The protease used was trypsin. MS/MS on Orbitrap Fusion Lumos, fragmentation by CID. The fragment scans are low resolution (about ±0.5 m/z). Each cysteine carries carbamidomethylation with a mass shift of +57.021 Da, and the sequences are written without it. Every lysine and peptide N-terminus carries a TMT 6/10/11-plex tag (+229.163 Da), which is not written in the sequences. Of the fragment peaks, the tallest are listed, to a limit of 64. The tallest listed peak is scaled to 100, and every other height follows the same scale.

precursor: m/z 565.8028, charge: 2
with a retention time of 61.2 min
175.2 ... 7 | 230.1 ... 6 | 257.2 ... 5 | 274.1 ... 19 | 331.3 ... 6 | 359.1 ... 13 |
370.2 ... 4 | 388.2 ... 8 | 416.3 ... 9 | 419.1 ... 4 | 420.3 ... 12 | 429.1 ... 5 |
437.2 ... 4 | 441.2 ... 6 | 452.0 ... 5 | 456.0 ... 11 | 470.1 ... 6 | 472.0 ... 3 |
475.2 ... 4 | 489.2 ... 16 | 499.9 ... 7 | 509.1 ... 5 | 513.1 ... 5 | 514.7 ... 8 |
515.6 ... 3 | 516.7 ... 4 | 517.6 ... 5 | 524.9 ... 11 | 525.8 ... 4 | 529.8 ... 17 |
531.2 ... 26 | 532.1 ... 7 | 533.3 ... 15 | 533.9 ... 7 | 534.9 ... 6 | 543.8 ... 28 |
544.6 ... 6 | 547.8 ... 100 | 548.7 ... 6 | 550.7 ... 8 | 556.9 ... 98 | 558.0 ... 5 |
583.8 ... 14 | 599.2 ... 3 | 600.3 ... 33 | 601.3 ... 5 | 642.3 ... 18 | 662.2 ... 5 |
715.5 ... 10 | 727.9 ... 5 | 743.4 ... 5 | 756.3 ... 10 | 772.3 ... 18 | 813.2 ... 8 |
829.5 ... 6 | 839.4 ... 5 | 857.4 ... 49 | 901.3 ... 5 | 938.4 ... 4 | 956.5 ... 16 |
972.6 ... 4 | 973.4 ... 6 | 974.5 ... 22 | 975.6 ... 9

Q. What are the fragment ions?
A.
| m/z | ion |
|---|---|
| 175.2 | y1 |
| 274.1 | y2 |
| 489.2 | y4 |
| 715.5 | y6 |
| 772.3 | y7 |
| 359.1 | b1 |
| 416.3 | b2 |
| 513.1 | b3 |
| 642.3 | b4 |
| 756.3 | b5 |
| 857.4 | b6 |
| 956.5 | b7 |
| 600.3 | y5-H2O |
| 839.4 | b6-H2O |
| 938.4 | b7-H2O |
| 331.3 | a1 |
| 388.2 | a2 |
| 556.9 | precursor-H2O 2+ |

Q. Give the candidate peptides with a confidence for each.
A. EGPENTVR (0.99)

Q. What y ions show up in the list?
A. y1, y2, y4, y6 and y7.

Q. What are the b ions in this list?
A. b1, b2, b3, b4, b5, b6 and b7.